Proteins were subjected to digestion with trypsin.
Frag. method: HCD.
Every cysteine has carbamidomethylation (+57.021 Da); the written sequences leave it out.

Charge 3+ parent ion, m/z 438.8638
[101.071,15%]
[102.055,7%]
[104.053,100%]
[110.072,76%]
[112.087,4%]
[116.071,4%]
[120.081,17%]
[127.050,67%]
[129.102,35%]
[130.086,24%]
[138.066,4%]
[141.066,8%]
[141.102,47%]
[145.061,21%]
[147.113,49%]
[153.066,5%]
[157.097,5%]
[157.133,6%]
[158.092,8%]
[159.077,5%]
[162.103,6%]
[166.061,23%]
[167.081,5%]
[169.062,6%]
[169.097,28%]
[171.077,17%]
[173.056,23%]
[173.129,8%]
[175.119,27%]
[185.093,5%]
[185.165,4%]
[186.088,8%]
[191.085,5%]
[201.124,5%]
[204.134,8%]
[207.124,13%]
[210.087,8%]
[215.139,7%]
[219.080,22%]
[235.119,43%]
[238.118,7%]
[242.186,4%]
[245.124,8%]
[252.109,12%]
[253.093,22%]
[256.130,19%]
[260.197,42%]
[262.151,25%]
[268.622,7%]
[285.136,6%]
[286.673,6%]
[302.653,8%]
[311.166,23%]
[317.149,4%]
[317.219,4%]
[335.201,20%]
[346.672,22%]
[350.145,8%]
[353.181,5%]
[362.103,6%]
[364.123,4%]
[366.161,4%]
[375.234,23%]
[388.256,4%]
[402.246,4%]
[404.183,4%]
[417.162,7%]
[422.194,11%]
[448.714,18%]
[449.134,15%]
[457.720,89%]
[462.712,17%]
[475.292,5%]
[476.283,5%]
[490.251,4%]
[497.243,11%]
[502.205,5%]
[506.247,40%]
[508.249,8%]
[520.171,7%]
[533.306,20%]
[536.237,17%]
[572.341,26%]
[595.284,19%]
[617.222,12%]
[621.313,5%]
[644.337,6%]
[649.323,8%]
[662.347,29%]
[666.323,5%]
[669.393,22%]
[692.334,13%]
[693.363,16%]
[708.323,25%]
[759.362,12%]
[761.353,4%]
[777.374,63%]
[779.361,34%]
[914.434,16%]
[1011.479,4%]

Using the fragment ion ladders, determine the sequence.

The precursor m/z of 438.8638 at charge 3+ translates to a neutral mass of 1313.570 Da.

Reading from the C-terminal end, the y series starts at water plus a proton (19.018):
y1 175.119: +156.101 = R
y2 262.151: +87.032 = S
y3 375.234: +113.083 = L/I
y4 476.283: +101.049 = T
y5 533.306: +57.023 = G
y6 662.347: +129.041 = E
y7 777.374: +115.027 = D
y8 914.434: +137.060 = H
y9 1011.479: +97.045 = P
End of the y ladder to MH+: 303.10 = a gap, left open

What the steps support is <gap 303.10>PHDEGTLSR; they leave the rest open. Each L may be isoleucine.

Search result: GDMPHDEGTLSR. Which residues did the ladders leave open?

- GDM: calculated 303.089, observed 303.10
Whole peptide: calculated 1313.567 Da, measured 1313.570.

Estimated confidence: 0.99
Identified fragments:
102.055  imm. E
104.053  imm. M
110.072  imm. H
112.087  imm. R-NH3
145.061  a(2)
158.092  y(1)-NH3
173.056  b(2)
175.119  y(1)
245.124  y(2)-NH3
262.151  y(2)
350.145  int(PHD)
366.161  int(MPH)
375.234  y(3)
448.714  y(8)-H2O 2+
457.720  y(8) 2+
476.283  y(4)
497.243  y(9)-H2O 2+
506.247  y(9) 2+
533.306  y(5)
644.337  y(6)-H2O
662.347  y(6)
759.362  y(7)-H2O
777.374  y(7)
914.434  y(8)
1011.479  y(9)